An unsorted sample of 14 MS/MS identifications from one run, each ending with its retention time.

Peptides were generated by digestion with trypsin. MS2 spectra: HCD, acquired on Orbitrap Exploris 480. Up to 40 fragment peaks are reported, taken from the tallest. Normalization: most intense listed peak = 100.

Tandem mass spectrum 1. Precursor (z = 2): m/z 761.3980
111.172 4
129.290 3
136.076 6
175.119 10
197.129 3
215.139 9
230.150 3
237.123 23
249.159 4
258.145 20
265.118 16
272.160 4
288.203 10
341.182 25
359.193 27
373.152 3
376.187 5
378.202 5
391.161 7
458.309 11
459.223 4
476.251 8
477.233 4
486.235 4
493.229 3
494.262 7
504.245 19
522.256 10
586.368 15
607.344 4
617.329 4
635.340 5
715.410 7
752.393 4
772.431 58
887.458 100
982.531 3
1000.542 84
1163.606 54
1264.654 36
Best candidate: SGITYLDGEQGILR
Probability: 0.99
Other possibilities: none
Labelled peaks:
136.076	imm(Y)
175.119	y1
197.129	internal-IT-H2O
215.139	internal-IT
230.150	a3
237.123	internal-TY-CO
258.145	b3
265.118	internal-TY
272.160	internal-GIT
288.203	y2
341.182	b4-H2O
359.193	b4
378.202	y7-NH3++
458.309	y4
493.229	internal-TYLD
494.262	a5
504.245	b5-H2O
522.256	b5
586.368	y5
607.344	a6
617.329	b6-H2O
635.340	b6
715.410	y6
752.393	p-H2O++
772.431	y7
887.458	y8
982.531	y9-H2O
1000.542	y9
1163.606	y10
1264.654	y11
Retention time: 42.5 min

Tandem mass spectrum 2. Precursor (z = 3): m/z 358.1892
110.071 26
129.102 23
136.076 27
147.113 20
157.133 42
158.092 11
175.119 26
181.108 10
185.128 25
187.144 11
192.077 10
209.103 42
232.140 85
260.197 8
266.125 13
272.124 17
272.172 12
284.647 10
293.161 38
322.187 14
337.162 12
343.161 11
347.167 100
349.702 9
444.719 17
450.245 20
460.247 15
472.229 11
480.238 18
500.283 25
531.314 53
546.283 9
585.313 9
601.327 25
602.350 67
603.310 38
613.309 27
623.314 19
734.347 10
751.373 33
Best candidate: LAHQYIDGR
Probability: 0.99
Other possibilities: none
Labelled peaks:
110.071	imm(H)
136.076	imm(Y)
157.133	a2
158.092	y1-NH3
175.119	y1
181.108	internal-AH-CO
185.128	b2
209.103	internal-AH
232.140	y2
266.125	internal-HQ
322.187	b3
337.162	internal-AHQ
347.167	y3
444.719	y7++
450.245	b4
460.247	y4
480.238	y8++
585.313	a5
613.309	b5
623.314	y5
734.347	y6-NH3
751.373	y6
Retention time: 14.9 min

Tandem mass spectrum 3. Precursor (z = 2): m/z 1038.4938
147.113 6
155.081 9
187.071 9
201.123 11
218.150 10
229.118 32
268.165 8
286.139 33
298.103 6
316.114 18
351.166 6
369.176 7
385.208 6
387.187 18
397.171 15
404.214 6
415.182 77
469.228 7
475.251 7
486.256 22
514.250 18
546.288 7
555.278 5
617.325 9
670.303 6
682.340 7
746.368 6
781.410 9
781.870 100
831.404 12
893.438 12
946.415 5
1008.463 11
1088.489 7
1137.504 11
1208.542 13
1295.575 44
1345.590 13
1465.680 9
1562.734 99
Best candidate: VEGEVPGISAEDFEAAAADAK
Probability: 0.99
Other possibilities: none
Labelled peaks:
147.113	y1
155.081	internal-PG
187.071	internal-EG
201.123	a2
218.150	y2
229.118	b2
268.165	internal-PGI
286.139	b3
298.103	internal-EGE-H2O
316.114	internal-EGE
387.187	y4-NH3
397.171	b4-H2O
404.214	y4
415.182	b4
475.251	y5
486.256	a5
514.250	b5
546.288	y6
555.278	internal-PGISAE
617.325	y7
746.368	y8
781.410	b8
781.870	y16++
831.404	y17++
893.438	y9
1008.463	y10
1137.504	y11
1208.542	y12
1295.575	y13
1465.680	y15
1562.734	y16
Retention time: 44.4 min

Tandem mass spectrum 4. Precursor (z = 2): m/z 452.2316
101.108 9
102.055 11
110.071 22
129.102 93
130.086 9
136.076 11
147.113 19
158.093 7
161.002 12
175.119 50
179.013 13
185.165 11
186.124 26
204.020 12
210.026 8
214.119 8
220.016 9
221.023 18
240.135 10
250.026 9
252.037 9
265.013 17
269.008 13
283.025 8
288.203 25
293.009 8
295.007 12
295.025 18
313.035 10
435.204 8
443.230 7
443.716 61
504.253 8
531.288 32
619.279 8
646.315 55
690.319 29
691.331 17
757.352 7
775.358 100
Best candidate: KEDNELR
Probability: 0.99
Other possibilities: none
Labelled peaks:
101.108	a1
102.055	imm(E)
158.093	y1-NH3
175.119	y1
240.135	b2-H2O
288.203	y2
443.716	p-NH3++
531.288	y4
646.315	y5
757.352	y6-H2O
775.358	y6
Retention time: 4.6 min

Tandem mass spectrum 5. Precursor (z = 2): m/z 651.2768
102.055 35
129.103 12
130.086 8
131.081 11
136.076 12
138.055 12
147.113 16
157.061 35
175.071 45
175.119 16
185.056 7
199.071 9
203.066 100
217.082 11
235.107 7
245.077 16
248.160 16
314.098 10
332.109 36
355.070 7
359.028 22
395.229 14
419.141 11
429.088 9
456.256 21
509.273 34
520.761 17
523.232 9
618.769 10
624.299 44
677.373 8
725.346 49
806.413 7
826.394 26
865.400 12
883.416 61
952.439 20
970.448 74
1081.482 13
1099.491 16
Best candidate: SDESGTTDNFTK
Probability: 0.99
Other possibilities: none
Labelled peaks:
102.055	imm(E)
129.103	y1-H2O
130.086	y1-NH3
147.113	y1
175.071	a2
185.056	b2-H2O
199.071	internal-ES-H2O
203.066	b2
217.082	internal-ES
245.077	internal-DE
248.160	y2
314.098	b3-H2O
332.109	b3
395.229	y3
419.141	b4
509.273	y4
624.299	y5
725.346	y6
826.394	y7
865.400	y8-H2O
883.416	y8
952.439	y9-H2O
970.448	y9
1081.482	y10-H2O
1099.491	y10
Retention time: 11.7 min

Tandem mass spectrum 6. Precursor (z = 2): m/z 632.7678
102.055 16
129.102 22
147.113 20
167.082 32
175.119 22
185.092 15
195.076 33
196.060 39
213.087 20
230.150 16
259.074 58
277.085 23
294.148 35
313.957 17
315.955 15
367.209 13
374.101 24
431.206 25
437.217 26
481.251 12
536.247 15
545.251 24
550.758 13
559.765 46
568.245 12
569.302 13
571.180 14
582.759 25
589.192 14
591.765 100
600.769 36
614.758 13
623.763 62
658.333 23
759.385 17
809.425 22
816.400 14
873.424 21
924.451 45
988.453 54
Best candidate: EM(ox)DGGTLNHM(ox)K
Probability: 0.99
Other possibilities: none
Labelled peaks:
102.055	a1
129.102	y1-H2O
147.113	y1
213.087	b2-CH4SO
230.150	y2-CH4SO
259.074	b2-H2O
277.085	b2
294.148	y2
367.209	y3-CH4SO
374.101	b3-H2O
431.206	y3
437.217	y8++
481.251	y4-CH4SO
536.247	y10-CH4SO++
545.251	y4
568.245	y10++
589.192	b6-H2O
600.769	p-CH4SO++
623.763	p-H2O++
658.333	y5
759.385	y6
809.425	y8-CH4SO
816.400	y7
873.424	y8
924.451	y9-CH4SO
988.453	y9
Retention time: 6.0 min

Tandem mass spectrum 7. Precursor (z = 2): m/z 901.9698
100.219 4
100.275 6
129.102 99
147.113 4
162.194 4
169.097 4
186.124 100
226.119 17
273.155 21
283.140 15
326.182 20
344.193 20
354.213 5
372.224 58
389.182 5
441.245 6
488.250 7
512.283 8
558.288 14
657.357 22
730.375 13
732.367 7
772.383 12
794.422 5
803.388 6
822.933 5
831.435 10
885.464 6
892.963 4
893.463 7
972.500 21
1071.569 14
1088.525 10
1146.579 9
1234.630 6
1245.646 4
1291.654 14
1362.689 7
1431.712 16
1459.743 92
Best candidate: ASGKPAGYVSIDVGEPQK
Probability: 0.99
Other possibilities: none
Labelled peaks:
129.102	y1-H2O
147.113	y1
169.097	internal-PA
186.124	internal-GK
226.119	internal-PQ
273.155	internal-SGK
326.182	b4-H2O
344.193	b4
354.213	y3-H2O
372.224	y3
389.182	internal-PAGY
441.245	b5
488.250	internal-PAGYV
512.283	b6
558.288	y5
657.357	y6
730.375	y14++
732.367	b8
772.383	y7
794.422	y15++
822.933	y16++
831.435	b9
885.464	y8
892.963	p-H2O++
893.463	p-NH3++
972.500	y9
1071.569	y10
1146.579	b12
1234.630	y11
1245.646	b13
1291.654	y12
1362.689	y13
1431.712	b15
1459.743	y14
Retention time: 30.8 min

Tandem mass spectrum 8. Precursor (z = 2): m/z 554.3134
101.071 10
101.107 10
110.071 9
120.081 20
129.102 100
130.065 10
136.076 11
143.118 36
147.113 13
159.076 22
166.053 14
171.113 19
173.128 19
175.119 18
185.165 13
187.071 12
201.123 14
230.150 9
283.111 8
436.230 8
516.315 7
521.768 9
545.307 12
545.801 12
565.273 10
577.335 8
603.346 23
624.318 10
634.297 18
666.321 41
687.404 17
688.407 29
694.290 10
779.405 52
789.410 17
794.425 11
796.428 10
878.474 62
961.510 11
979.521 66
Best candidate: KTVLTEFNR
Probability: 0.99
Other possibilities: none
Labelled peaks:
101.107	a1
120.081	imm(F)
173.128	internal-TV-CO
175.119	y1
201.123	internal-TV
230.150	b2
436.230	y3
545.307	p-H2O++
545.801	p-NH3++
565.273	y4
666.321	y5
779.405	y6
878.474	y7
961.510	y8-H2O
979.521	y8
Retention time: 24.9 min

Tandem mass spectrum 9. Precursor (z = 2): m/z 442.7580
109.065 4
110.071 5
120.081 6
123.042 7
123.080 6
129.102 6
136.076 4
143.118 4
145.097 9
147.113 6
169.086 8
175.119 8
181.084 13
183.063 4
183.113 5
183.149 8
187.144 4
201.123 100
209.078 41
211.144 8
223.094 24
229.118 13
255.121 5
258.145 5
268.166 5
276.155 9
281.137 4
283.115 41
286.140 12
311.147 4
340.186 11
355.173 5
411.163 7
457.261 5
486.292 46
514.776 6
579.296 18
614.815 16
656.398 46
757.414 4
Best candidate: DLGLPLEK
Probability: 0.99
Other possibilities: none
Labelled peaks:
129.102	y1-H2O
147.113	y1
183.149	internal-LP-CO
201.123	a2
211.144	internal-LP
229.118	b2
258.145	a3
268.166	internal-GLP
276.155	y2
286.140	b3
340.186	internal-PLE
486.292	y4
656.398	y6
Retention time: 38.7 min

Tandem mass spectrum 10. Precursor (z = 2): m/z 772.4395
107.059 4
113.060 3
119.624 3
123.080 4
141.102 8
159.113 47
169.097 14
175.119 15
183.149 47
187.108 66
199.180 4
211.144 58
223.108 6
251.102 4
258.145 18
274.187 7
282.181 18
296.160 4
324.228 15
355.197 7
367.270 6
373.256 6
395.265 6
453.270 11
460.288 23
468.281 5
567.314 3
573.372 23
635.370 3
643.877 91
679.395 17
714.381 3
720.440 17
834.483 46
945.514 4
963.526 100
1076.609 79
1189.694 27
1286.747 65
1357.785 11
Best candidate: SVAPLIENFLSVVR
Probability: 0.90
Other possibilities: none
Labelled peaks:
159.113	a2
169.097	b2-H2O
175.119	y1
183.149	internal-PL-CO
187.108	b2
211.144	internal-PL
258.145	b3
274.187	y2
282.181	internal-APL
324.228	internal-PLI
355.197	b4
373.256	y3
395.265	internal-APLI
453.270	internal-PLIE
460.288	y4
468.281	b5
567.314	internal-PLIEN
573.372	y5
643.877	y11++
679.395	y12++
714.381	internal-PLIENF
720.440	y6
834.483	y7
945.514	y8-H2O
963.526	y8
1076.609	y9
1189.694	y10
1286.747	y11
1357.785	y12
Retention time: 51.4 min

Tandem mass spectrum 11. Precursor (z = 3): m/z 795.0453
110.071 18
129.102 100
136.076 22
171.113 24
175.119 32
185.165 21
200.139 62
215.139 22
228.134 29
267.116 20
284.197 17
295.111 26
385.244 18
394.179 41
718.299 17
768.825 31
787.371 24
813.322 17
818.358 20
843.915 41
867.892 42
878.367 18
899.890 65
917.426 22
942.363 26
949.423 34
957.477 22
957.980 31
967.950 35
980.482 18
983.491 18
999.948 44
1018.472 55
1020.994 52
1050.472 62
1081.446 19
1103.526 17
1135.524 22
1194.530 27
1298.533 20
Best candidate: LGITTVYVTHDQIEAM(ox)TM(ox)GDR
Probability: 0.99
Other possibilities: none
Labelled peaks:
110.071	imm(H)
136.076	imm(Y)
171.113	b2
175.119	y1
284.197	b3
385.244	b4
718.299	y12++
768.825	y13++
813.322	y7
818.358	y14++
867.892	y15-CH4SO++
878.367	y8-CH4SO
899.890	y15++
917.426	y16-CH4SO++
942.363	y8
949.423	y16++
967.950	y17-CH4SO++
999.948	y17++
1018.472	y18-CH4SO++
1050.472	y18++
1103.526	y20-CH4SO++
1135.524	y20++
1298.533	y11
Retention time: 40.6 min

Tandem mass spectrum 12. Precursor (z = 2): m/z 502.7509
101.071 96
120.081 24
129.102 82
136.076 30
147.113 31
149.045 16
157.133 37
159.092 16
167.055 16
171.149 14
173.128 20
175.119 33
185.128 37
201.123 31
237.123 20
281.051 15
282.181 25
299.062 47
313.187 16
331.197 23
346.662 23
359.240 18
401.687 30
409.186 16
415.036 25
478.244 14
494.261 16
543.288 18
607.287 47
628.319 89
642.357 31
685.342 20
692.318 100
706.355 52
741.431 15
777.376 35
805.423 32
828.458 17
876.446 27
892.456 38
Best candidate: LAQPWSM(ox)R
Probability: 0.98
Other possibilities: none
Labelled peaks:
101.071	imm(Q)
157.133	a2
159.092	imm(W)
175.119	y1
185.128	b2
313.187	b3
346.662	y5++
401.687	y6-H2O++
409.186	y3
628.319	y5-CH4SO
692.318	y5
Further peaks fit a co-eluting peptide: ISVVEVM(ox)GR, charge 2, m/z 503.27; its peaks: b2 201.123, y4 478.244, y5 607.287, y6 706.355, y7 805.423, y8 892.456
Retention time: 26.3 min

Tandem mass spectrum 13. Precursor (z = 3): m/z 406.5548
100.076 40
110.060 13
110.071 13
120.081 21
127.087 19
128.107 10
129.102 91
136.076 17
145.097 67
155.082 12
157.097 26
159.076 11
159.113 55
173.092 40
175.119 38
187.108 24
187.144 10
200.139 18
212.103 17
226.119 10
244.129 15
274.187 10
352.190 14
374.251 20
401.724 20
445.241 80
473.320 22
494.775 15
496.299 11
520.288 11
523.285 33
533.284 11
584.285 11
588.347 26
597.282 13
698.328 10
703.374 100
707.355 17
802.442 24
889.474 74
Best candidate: ATGVSVDDVAKR
Probability: 0.99
Other possibilities: none
Labelled peaks:
129.102	internal-GV-CO
145.097	a2
155.082	b2-H2O
157.097	internal-GV
159.076	internal-TG
159.113	internal-VS-CO
173.092	b2
175.119	y1
187.108	internal-VS
200.139	internal-AK
212.103	b3-H2O
226.119	internal-GVS-H2O
244.129	internal-GVS
352.190	y6++
374.251	y3
401.724	y7++
445.241	y8++
473.320	y4
494.775	y9++
523.285	y10++
588.347	y5
703.374	y6
802.442	y7
889.474	y8
Retention time: 19.3 min

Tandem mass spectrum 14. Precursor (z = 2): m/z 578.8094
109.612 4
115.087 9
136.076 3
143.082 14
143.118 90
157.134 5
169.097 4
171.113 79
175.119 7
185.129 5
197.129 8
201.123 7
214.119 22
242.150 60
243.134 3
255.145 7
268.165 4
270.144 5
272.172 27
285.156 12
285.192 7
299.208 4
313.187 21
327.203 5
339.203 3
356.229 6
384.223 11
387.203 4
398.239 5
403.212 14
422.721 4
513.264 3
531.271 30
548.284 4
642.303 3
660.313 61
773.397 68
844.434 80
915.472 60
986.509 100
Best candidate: AVAAALEQMPR
Probability: 0.99
Other possibilities: none
Labelled peaks:
115.087	internal-AA-CO
143.082	internal-AA
143.118	a2
157.134	internal-AL-CO
171.113	b2
175.119	y1
185.129	internal-AL
214.119	internal-AAA
242.150	b3
243.134	internal-LE
255.145	y2-NH3
272.172	y2
285.192	a4
313.187	b4
327.203	internal-AAAL
356.229	a5
384.223	b5
387.203	y6++
403.212	y3
422.721	y7++
513.264	y4-H2O
531.271	y4
642.303	y5-H2O
660.313	y5
773.397	y6
844.434	y7
915.472	y8
986.509	y9
Retention time: 33.5 min